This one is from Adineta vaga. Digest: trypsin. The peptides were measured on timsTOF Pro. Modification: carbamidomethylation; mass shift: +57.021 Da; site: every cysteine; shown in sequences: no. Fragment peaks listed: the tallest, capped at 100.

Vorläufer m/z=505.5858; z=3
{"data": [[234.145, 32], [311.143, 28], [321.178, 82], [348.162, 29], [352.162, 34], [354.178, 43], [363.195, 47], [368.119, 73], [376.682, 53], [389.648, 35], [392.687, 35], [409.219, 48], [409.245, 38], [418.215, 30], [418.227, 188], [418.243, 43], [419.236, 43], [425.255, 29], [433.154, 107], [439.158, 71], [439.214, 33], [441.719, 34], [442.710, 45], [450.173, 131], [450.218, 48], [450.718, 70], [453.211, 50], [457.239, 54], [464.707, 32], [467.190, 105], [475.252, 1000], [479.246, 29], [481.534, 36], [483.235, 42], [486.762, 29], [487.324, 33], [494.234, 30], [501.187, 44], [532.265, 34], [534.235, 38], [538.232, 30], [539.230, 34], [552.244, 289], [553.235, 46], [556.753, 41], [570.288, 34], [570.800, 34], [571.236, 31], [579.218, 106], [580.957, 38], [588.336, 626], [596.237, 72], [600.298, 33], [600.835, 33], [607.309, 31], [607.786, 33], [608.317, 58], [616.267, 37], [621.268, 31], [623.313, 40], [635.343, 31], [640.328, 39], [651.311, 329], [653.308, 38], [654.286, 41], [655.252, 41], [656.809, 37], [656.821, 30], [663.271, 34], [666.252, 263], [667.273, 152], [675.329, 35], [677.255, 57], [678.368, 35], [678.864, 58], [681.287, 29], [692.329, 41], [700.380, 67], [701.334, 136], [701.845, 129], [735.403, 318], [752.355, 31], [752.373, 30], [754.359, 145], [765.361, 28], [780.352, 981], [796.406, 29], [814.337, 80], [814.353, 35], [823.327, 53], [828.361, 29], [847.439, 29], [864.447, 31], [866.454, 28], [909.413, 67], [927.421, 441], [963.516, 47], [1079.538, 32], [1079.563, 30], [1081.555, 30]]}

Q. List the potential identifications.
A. LADHN[Deamidated]VEFIGPSSK
Estimated probability: 98%

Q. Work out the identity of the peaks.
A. y(2) (234.15); y(3) (321.18); internal HN[Deamidated]V (352.16); internal DHN[Deamidated] (368.12); y(4) (418.23); internal ADHN[Deamidated] (439.16); y(5)-H2O (457.24); internal DHN[Deamidated]V (467.19); y(5) (475.25); b(5)-H2O (534.24); b(5) (552.24); y(6) (588.34); a(6) (623.31); b(6) (651.31); y(12)-H2O 2+ (656.81); y(13)-H2O 2+ (692.33); y(13) 2+ (701.33); y(7) (735.40); a(7) (752.36); b(7) (780.35); y(8) (864.45); b(8)-H2O (909.41); b(8) (927.42); y(9) (963.52)

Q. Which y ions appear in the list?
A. y2, y3, y4, y5, y6, y7, y8, y9 and y13.